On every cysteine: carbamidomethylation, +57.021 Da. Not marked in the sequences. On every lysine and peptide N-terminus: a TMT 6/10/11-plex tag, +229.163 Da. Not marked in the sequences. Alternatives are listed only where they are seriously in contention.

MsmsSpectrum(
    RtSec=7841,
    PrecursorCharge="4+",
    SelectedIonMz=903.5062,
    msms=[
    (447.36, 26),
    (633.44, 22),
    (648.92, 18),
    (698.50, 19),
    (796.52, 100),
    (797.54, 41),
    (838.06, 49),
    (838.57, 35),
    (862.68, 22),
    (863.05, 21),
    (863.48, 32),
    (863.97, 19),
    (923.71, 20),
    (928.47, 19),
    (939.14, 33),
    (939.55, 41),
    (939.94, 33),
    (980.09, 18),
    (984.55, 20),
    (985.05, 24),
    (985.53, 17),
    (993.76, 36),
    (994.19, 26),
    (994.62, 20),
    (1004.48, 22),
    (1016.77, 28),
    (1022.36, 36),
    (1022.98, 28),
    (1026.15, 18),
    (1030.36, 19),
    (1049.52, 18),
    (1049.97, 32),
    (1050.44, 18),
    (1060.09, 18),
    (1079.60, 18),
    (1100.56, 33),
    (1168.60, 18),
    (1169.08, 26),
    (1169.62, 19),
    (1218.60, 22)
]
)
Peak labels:
447.36,y2
633.44,y4
796.52,y5
797.54,y5 isotope
838.06,y19+++
939.55,b22+++
993.76,b23+++
1022.98,b24+++
1060.09,b15++
1079.60,b26+++
1100.56,b8
1169.08,b17++
1218.60,b18++
Peptide: DLEALLTDKSFIGQQFAVGSHVYSVAK (0.90)
Chemical formula: C157[13C]12H267N36[15N]3O47 | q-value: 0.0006 | Source protein: PGM5 protein (PGM5, A6QNJ7) | Position in protein: 449-475 | Measured neutral mass: 3609.996 Da | Order taken from the database: D1-D8, K9-Q15, F16-A17, G19-V22

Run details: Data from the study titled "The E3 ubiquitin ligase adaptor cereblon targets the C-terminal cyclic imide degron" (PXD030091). Organisms in this study: Homo sapiens and Bos taurus. Recorded for this sample: material: eye lens; extract: tryptic peptides, high-pH reversed-phase fraction; fraction: 4. Digestion protease: trypsin. Peptides were fragmented with CID and the spectra were recorded on Orbitrap Fusion Lumos. MS2 resolution: low (0.5 m/z tolerance).